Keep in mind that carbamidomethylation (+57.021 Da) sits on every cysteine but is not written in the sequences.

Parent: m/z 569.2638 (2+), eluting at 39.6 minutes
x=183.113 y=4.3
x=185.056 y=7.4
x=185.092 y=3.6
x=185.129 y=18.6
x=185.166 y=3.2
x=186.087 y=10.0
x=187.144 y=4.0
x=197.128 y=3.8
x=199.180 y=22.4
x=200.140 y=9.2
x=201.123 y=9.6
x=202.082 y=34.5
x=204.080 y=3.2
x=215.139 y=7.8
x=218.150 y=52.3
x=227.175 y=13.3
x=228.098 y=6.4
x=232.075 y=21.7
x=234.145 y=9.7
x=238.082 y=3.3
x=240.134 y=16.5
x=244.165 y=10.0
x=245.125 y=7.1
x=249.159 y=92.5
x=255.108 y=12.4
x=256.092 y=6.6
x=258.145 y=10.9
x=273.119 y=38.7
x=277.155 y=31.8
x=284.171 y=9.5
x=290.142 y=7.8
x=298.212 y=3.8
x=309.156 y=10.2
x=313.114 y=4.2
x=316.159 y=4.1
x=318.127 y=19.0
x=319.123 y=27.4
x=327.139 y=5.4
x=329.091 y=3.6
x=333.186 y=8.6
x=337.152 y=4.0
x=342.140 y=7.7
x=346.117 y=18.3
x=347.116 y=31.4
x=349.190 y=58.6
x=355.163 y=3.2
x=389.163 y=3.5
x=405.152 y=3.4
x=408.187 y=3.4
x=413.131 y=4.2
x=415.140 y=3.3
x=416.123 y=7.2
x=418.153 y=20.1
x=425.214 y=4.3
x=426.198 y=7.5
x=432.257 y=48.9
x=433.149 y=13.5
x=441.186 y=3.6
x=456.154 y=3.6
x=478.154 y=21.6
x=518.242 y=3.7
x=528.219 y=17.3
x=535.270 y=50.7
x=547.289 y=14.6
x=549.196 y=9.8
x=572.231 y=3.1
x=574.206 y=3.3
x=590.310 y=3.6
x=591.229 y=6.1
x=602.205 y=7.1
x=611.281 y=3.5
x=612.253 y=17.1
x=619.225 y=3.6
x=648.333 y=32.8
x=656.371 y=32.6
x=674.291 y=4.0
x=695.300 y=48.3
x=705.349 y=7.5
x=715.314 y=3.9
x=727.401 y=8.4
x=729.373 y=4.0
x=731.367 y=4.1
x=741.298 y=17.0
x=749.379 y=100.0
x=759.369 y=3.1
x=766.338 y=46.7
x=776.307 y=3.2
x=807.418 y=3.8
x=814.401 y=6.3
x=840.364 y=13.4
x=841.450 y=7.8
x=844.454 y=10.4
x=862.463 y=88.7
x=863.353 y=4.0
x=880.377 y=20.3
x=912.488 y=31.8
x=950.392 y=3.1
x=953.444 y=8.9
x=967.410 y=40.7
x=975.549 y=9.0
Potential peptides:
  GLSNACWMAK | very high
Calculated mass: 1136.5107 Da
Precursor error: +2.1 ppm
Intensity explained: 34%
Backbone bonds with an ion: 7 of 9
Protein's organism: Leishmania mexicana
Precursor neutral mass: 1136.513 Da
Peak assignments: y3 at 349.190; y2 at 218.150; y4 at 535.270; y5 at 695.300; y6 at 766.338; y8 at 967.410; int SNA at 273.119; int CWM at 478.154; y7 at 880.377; int ACW at 418.153; int NAC at 346.117; b3-H2O at 240.134; int SNAC at 433.149; int SNA-H2O at 255.108; b3 at 258.145; int ACWM at 549.196; y2-NH3 at 201.123; y2-H2O at 200.140; b5-NH3 at 426.198; b5-H2O at 425.214; y7-NH3 at 863.353; y4-NH3 at 518.242; int WMA at 389.163; b4-NH3 at 355.163; y8-NH3 at 950.392

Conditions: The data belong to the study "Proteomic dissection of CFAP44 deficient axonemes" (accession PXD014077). The sample analysed here came from Leishmania mexicana MHOM/GT/2001/U1103. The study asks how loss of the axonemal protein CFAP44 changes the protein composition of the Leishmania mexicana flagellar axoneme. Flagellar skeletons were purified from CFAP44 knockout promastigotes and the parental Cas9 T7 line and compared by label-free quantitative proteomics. Sample conditions: strain: MHOM/GT/2001/U1103 Cas9 T7; material: flagellar skeletons (axonemes) of promastigotes; genotype: parental (Cas9 T7); extract: detergent- and salt-insoluble flagellar skeleton fraction. Digestion was done with trypsin. Instrument used: Q Exactive. Fragmentation used: HCD.